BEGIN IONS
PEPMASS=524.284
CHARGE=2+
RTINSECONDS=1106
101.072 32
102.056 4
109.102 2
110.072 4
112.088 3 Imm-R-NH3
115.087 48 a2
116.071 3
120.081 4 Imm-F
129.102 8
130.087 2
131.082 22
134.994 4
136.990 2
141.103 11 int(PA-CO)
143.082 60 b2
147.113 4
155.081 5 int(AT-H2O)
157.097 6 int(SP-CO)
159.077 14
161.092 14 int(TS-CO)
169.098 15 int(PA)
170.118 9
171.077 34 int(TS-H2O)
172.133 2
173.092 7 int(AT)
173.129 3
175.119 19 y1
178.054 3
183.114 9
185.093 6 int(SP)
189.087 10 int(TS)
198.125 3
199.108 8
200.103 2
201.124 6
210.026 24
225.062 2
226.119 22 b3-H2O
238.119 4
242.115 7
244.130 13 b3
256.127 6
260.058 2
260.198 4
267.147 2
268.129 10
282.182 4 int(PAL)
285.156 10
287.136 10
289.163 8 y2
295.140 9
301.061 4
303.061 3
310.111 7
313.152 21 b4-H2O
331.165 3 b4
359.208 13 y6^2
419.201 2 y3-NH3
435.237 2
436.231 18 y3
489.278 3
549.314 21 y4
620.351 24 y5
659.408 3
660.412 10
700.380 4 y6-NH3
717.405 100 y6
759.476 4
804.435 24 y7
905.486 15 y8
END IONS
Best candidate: AATSPALFNR [99%]
Chemical formula: C46H74N14O14 | Calculated mass: 1046.5509 Da | Bonds covered: 8 of 9 | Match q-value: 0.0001 | Organism: Homo sapiens | Precursor neutral mass: 1046.553 Da | Order not fixed by the main ion series: none

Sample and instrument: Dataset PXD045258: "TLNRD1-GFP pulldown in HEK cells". Sample species: Homo sapiens. Sample details: strain: HEK293T; material: cell lysate; genotype: transient expression of GFP-TLNRD1; treatment: GFP-TLNRD1 bait; medium: DMEM with 10% fetal bovine serum; extract: GFP-Trap pulldown. Digestion was done with trypsin. The instrument in this experiment was Orbitrap Fusion Lumos; ions were fragmented by HCD.